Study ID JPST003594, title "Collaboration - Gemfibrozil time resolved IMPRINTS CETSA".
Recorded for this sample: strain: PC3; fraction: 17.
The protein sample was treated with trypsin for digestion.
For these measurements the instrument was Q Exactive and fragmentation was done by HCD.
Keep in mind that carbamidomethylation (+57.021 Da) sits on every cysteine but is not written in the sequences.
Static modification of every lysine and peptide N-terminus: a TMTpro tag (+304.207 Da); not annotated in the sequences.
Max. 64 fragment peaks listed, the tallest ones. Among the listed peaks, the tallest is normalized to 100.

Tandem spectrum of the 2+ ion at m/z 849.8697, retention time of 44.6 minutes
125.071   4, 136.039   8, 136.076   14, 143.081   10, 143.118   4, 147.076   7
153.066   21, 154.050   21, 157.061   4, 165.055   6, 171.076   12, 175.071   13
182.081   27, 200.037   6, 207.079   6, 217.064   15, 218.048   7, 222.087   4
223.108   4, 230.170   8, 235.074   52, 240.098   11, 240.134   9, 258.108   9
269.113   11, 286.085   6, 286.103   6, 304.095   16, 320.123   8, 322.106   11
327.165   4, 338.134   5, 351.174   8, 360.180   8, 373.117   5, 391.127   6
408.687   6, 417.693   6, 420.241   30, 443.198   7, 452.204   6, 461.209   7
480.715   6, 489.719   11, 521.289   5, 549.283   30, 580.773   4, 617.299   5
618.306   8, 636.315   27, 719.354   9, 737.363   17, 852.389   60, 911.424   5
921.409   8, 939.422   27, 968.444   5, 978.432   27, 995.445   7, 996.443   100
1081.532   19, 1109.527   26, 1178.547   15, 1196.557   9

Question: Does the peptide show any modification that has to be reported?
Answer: Yes, it carries oxidation on M10.

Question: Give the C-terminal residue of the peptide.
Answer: Y, that is, tyrosine.

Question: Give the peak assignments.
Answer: 136.076 Y immonium, 147.076 internal SS-CO, 157.061 internal SS-H2O, 175.071 internal SS, 182.081 y1, 207.079 internal SM[Oxidation]-CO, 217.064 internal SM[Oxidation]-H2O, 235.074 internal SM[Oxidation], 269.113 y2, 304.095 internal SM[Oxidation]S-H2O, 322.106 internal SM[Oxidation]S, 338.134 y3-H2O, 420.241 b1, 521.289 a2, 549.283 b2, 618.306 b3-H2O, 636.315 b3, 719.354 b4-H2O, 737.363 b4, 852.389 b5, 911.424 a6, 921.409 b6-H2O, 939.422 b6, 968.444 a7, 978.432 b7-H2O, 996.443 b7, 1081.532 a8, 1109.527 b8, 1178.547 b9-H2O, 1196.557 b9

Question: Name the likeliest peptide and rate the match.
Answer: DESTDSGLSM[Oxidation]SSY (high)

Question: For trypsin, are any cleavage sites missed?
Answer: Missed cleavages: none.

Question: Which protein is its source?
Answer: Transcriptional coactivator YAP1 (YAP1, P46937), residues 395 to 407.

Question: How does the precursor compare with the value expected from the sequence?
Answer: Theory gives m/z 849.8704; the error is then -0.8 ppm.